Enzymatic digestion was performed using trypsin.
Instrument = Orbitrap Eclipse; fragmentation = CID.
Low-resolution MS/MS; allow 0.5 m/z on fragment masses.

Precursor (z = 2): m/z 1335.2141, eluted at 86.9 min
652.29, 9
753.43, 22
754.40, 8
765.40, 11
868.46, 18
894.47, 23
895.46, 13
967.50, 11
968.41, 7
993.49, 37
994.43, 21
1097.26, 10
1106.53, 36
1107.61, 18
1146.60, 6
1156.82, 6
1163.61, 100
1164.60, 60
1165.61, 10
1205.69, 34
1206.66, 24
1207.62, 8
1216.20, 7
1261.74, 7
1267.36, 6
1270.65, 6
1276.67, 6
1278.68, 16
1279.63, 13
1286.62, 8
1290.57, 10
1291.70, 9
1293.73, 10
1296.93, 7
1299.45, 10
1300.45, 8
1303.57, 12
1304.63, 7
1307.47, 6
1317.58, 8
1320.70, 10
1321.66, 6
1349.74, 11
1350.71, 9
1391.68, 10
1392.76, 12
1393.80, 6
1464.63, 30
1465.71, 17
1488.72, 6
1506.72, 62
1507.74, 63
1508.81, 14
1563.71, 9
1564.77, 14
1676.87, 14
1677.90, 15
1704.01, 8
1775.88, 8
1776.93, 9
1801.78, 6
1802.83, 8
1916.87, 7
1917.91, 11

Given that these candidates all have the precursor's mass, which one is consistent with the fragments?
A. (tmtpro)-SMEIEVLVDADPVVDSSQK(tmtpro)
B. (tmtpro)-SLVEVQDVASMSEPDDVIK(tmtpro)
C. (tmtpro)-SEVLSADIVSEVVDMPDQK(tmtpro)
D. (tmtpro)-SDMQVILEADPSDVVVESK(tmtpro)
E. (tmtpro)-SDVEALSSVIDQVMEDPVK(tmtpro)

A fits best.

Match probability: 0.99
Ions assigned:
652.29	b3
753.43	y4
754.40	y4 M+1
765.40	b4
868.46	y5
894.47	b5
895.46	b5 M+1
967.50	y6
968.41	y6 M+1
993.49	b6
994.43	b6 M+1
1106.53	b7
1107.61	b7 M+1
1146.60	y8-NH3
1163.61	y8
1164.60	y8 M+1
1205.69	b8
1206.66	b8 M+1
1261.74	y9-NH3
1278.68	y9
1279.63	y9 M+1
1320.70	b9
1321.66	b9 M+1
1349.74	y10
1350.71	y10 M+1
1391.68	b10
1464.63	y11
1465.71	y11 M+1
1488.72	b11-H2O
1506.72	b11
1507.74	b11 M+1
1563.71	y12
1676.87	y13
1677.90	y13 M+1
1775.88	y14
1776.93	y14 M+1
1916.87	b15